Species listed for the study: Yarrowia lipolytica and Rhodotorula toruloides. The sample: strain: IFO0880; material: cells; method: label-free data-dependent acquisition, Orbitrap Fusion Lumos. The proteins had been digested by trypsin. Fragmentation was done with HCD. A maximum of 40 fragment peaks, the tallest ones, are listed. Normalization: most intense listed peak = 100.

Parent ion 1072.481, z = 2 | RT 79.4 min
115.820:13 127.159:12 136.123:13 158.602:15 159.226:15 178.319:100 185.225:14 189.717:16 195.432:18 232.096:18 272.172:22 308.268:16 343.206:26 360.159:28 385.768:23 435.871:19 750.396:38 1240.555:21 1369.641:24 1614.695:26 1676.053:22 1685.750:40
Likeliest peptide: DLMVAGGMESMSNAPFYAPR, probability 90%
Mods: none | Elemental formula: C92H142N24O29S3 | Calculated monoisotopic mass: 2142.9537 Da | Backbone bonds with an ion: 8 of 19 | Measured neutral mass: 2142.947 Da
Matched peaks: 272.172 y2+, 343.206 y3+, 750.396 y6+, 1240.555 y11+, 1369.641 y12+, 1614.695 y15+, 1685.750 y16+, 360.159 b3+